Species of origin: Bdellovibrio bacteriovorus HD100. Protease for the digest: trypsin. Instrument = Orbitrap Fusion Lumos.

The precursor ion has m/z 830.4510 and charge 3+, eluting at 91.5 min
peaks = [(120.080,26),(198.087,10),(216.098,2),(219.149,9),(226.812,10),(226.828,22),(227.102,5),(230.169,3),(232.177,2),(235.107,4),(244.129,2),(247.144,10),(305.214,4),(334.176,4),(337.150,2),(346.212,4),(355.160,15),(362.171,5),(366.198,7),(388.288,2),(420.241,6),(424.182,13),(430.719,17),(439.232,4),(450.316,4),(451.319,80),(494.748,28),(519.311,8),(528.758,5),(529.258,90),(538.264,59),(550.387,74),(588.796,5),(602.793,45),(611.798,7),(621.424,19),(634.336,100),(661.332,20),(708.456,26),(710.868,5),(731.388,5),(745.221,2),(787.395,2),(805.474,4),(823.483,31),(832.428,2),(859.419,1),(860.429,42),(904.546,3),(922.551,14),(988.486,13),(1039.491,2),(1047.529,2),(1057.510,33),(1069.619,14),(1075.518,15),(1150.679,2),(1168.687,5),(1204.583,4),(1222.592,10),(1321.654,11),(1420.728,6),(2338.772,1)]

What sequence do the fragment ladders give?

The precursor appears at m/z 830.4510 with charge 3+; its neutral mass is 2488.331 Da.

Beginning at water plus a proton (19.018), read the y ions from the C-terminus:
y1 451.319: +432.301 = K(+304.21)
y2 550.387: +99.068 = V
y3 621.424: +71.037 = A
y4 708.456: +87.032 = S
y5 823.483: +115.027 = D
y6 922.551: +99.068 = V
y7 1069.619: +147.068 = F
y8 1168.687: +99.068 = V
Mass difference, last y ion to MH+: 1320.65 = an unresolved gap

b ions, from the N-terminus, starting at a proton (1.007):
b1 420.241: +419.234 = D with the terminal +304.21
b2 519.311: +99.070 = V
b3 634.336: +115.025 = D
b4 731.388: +97.052 = P
b5 860.429: +129.041 = E
b6 988.486: +128.057 = Q
b7 1075.518: +87.032 = S
b8 1222.592: +147.074 = F
b9 1321.654: +99.062 = V
b10 1420.728: +99.074 = V

The peptide in the match is (tmtpro)-DVDPEQSFVVFVDSAVK(tmtpro), at 2488.335 Da by calculation.

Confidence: 99%
Fragment assignments: 120.080 is immonium F, 198.087 is internal QS-H2O, 216.098 is internal QS, 219.149 is internal FV-CO, 227.102 is internal PE, 235.107 is internal SF, 247.144 is internal FV, 305.214 is cleaved tag, 334.176 is internal SFV, 337.150 is internal PEQ-H2O, 346.212 is internal FVV, 355.160 is internal PEQ, 362.171 is internal FVD, 420.241 is b1, 451.319 is y1, 519.311 is b2, 550.387 is y2, 621.424 is y3, 634.336 is b3, 708.456 is y4, 731.388 is b4, 805.474 is y5-H2O, 823.483 is y5, 860.429 is b5, 904.546 is y6-H2O, 922.551 is y6, 988.486 is b6, 1047.529 is a7, 1057.510 is b7-H2O, 1069.619 is y7, 1075.518 is b7, 1150.679 is y8-H2O, 1168.687 is y8, 1204.583 is b8-H2O, 1222.592 is b8, 1321.654 is b9, 1420.728 is b10